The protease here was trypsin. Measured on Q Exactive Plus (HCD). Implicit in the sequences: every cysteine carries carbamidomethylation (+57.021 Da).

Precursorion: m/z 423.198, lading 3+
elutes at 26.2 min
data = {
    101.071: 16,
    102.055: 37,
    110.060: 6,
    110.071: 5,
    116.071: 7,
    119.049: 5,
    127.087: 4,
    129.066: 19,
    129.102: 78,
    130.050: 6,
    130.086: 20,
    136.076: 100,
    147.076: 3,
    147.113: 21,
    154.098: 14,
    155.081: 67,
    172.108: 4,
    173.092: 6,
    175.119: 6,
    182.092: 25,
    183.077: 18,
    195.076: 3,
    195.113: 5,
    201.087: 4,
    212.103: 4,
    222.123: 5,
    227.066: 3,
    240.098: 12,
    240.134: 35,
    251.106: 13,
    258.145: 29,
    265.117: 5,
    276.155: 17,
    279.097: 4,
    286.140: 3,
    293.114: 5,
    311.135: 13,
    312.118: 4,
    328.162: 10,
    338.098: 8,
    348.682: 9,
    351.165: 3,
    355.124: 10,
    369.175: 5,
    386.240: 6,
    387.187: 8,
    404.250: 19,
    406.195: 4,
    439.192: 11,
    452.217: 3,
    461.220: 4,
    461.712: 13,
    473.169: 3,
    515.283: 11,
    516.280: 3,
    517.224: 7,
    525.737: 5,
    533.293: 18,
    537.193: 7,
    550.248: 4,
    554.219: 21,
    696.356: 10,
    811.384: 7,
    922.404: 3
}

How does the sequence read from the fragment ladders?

The neutral mass is 1266.572 Da for the 3+ precursor at m/z 423.198.

Starting from water plus a proton (19.018), the y series reads from the C-terminus:
y1 147.113: +128.095 = K
y2 276.155: +129.042 = E
y3 404.250: +128.095 = K
y4 533.293: +129.043 = E
y5 696.356: +163.063 = Y
y6 811.384: +115.028 = D
Step from the last y ion to MH+: 456.20 = a stretch of undetermined residues

From these steps alone: (456.20 Da)DYEKEK.

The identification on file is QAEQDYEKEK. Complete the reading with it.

- QAEQ: calculated 456.197, observed 456.20
Total: 1266.573 Da calculated, 1266.572 Da from the precursor.

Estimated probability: 0.99
Fragment assignments:
101.071  a(1)
102.055  E immonium
129.102  y(1)-H2O
130.086  y(1)-NH3
136.076  Y immonium
147.113  y(1)
172.108  a(2)
173.092  internal-AE-CO
182.092  b(2)-H2O
183.077  b(2)-NH3
201.087  internal-AE
258.145  y(2)-H2O
265.117  internal-YE-CO
276.155  y(2)
279.097  internal-DY
293.114  internal-YE
311.135  b(3)-H2O
312.118  b(3)-NH3
348.682  y(5)^2
369.175  internal-EKE-H2O
386.240  y(3)-H2O
387.187  internal-EKE
404.250  y(3)
406.195  y(6)^2
439.192  b(4)-H2O
461.220  y(7)-H2O^2
461.712  y(7)-NH3^2
515.283  y(4)-H2O
525.737  y(8)-H2O^2
533.293  y(4)
550.248  internal-YEKE
554.219  b(5)-H2O
696.356  y(5)
811.384  y(6)